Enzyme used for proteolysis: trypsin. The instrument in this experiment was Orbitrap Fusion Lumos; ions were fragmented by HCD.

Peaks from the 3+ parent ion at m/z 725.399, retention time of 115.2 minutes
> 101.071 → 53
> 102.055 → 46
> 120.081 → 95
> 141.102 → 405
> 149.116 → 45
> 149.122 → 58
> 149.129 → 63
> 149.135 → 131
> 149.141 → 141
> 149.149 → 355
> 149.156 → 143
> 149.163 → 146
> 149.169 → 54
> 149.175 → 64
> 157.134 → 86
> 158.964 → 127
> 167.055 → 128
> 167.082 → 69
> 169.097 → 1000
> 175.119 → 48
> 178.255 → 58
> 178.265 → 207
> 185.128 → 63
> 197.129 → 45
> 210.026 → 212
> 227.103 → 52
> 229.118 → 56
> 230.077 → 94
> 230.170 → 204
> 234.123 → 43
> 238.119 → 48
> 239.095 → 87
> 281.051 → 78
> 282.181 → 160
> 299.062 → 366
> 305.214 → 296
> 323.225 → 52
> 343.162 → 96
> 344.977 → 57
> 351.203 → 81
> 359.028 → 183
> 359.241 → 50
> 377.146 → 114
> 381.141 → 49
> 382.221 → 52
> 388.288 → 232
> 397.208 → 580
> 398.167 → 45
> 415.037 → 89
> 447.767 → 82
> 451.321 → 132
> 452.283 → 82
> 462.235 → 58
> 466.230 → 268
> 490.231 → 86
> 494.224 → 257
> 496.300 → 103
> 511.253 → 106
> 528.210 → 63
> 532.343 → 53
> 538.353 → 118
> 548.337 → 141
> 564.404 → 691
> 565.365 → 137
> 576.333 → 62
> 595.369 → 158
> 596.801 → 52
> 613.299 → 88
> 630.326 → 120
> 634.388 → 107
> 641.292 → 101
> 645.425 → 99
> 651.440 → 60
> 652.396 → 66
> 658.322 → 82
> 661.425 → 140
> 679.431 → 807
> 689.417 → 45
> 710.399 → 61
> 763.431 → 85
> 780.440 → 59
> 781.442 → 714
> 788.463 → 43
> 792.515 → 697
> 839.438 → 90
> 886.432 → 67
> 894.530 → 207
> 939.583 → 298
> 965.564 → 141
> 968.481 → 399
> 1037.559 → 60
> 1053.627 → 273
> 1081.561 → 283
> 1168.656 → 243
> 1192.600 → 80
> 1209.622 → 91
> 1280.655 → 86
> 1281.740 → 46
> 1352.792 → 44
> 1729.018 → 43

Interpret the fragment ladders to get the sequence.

Charge 3+ and m/z 725.399 put the neutral mass of the precursor at 2173.175 Da.

Beginning at water plus a proton (19.018), read the y ions from the C-terminus:
y1 175.119: +156.101 = R
y3 359.241: +184.122 = maybe A + L/I; order not shown
y4 496.300: +137.059 = H
y5 595.369: +99.069 = V
y6 710.399: +115.030 = possibly D
y7 839.438: +129.039 = E
y8 968.481: +129.043 = E
y9 1081.561: +113.080 = L/I
y10 1209.622: +128.061 = Q
y11 1280.655: +71.033 = A
Gap between the last y ion and the whole peptide (MH+): 893.53 = residues not identified by this step

b series read N-terminus first; origin at a proton (1.007):
b1 452.283: +451.276 = F with the terminal +304.21
b2 565.365: +113.082 = L/I
b3 652.396: +87.031 = S
b4 781.442: +129.046 = E
b5 894.530: +113.088 = L/I
b6 965.564: +71.034 = A

These singly charged ions give only part of the sequence: [TMTpro]-FLSELAQLEE[115.030 Da]VH[184.122 Da]R. Mass does not tell L from I, so L stands for either.

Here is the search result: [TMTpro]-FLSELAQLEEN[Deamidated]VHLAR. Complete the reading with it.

115.030 = N[Deamidated] (calculated 115.027)
184.122 = LA (calculated 184.121)
Total: 2173.170 Da calculated, 2173.175 Da from the precursor.

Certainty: 99%
Fragment ions: 175.119 y1 | 359.241 y3 | 496.300 y4 | 595.369 y5 | 710.399 y6 | 839.438 y7 | 968.481 y8 | 1081.561 y9 | 1209.622 y10 | 1280.655 y11 | 452.283 b1 | 565.365 b2 | 652.396 b3 | 781.442 b4 | 894.530 b5 | 965.564 b6 | 1192.600 y10-17 | 596.801 y10-17^2 | 634.388 b3-18 | 763.431 b4-18 | 101.071 imm(Q) | 102.055 imm(E) | 120.081 imm(F) | 305.214 intact tag